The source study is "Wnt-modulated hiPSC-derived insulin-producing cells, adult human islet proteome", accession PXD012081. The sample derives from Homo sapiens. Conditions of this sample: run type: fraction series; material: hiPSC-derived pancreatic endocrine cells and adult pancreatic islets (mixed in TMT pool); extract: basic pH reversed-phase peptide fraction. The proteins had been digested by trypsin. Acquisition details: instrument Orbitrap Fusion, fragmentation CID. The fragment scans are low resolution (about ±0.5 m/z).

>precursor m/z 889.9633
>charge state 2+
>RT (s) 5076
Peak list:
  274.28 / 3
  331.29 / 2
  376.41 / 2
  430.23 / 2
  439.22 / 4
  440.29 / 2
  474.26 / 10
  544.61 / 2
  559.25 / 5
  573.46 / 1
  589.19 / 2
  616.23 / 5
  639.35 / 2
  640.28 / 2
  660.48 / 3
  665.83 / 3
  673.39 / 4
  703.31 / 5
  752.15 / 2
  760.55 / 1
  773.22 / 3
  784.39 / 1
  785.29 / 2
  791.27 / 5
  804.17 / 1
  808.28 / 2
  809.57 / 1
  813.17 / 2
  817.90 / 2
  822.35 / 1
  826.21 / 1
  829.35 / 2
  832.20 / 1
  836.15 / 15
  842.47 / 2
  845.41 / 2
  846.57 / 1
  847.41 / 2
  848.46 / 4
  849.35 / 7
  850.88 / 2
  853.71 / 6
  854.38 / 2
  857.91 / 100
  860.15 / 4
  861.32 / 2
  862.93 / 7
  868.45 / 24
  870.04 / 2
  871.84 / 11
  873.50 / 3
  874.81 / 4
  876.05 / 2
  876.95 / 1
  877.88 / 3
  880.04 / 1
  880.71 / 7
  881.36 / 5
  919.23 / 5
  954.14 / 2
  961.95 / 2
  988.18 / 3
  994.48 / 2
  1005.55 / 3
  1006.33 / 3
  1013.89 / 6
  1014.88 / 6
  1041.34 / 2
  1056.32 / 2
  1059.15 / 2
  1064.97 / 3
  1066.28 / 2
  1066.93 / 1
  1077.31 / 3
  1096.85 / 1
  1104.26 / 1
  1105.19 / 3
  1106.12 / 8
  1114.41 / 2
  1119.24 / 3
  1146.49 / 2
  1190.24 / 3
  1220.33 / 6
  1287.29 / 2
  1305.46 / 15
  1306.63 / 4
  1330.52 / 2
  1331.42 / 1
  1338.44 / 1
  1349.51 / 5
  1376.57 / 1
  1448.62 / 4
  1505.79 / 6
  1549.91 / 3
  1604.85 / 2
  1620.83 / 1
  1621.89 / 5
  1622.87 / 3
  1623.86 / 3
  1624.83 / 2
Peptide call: [TMT6plex]-TVETMQSALDAEVR
Reliability: 99%
Other candidates: none close
Formula: C71[13C]4H128N19[15N]O27S
Precursor error: +2.1 ppm
Intensity explained: 16%
Protein: Myosin-3 (MYH3, P11055)
Protein positions: 1594-1607
Taxon: Homo sapiens
Precursor neutral mass: 1777.912 Da
Residues whose order the peaks leave open: T4-M5, L9-D10, A11-E12, V13-R14
What each peak is: 474.26 is y4; 559.25 is b3; 791.27 is b5; 919.23 is b6; 1006.33 is b7; 1077.31 is b8; 1220.33 is y11; 1305.46 is b10; 1306.63 is b10 13C; 1349.51 is y12; 1448.62 is y13; 1505.79 is b12